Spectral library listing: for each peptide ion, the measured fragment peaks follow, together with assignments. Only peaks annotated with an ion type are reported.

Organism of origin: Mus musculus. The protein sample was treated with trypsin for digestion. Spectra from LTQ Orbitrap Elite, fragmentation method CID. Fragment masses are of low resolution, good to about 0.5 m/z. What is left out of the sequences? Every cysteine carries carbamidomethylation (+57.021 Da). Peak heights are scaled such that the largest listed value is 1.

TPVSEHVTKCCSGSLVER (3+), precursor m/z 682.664
534.08 0.118 (y9^2)
570.32 0.112 (b10^2)
583.88 0.144 (y15^3)
598.32 0.178 (y10^2)
616.86 0.396 (y16^3)
633.30 0.141 (b6-18)
643.23 0.098 (y6-17 or y17-18^3)
649.21 1.000 (y11^2 or y17^3)
651.12 0.315 (b6)
652.27 0.165 (b6 iso1)
660.34 0.252 (y6)
747.60 0.242 (y7)
748.48 0.132 (y7 iso1)
767.25 0.456 (y13^2)
907.52 0.151 (y8)
924.61 0.424 (y16^2)
Reliability: confident, 99%

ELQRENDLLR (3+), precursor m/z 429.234
175.03 0.197 (y1)
243.07 0.179 (b2)
288.16 0.551 (y2)
385.80 1.000 (b6^2)
401.28 0.713 (y3)
443.34 0.326 (b7^2)
516.32 0.898 (y4)
517.48 0.142 (y4 iso1)
522.64 0.350 (y8^2)
Reliability: confident, 99%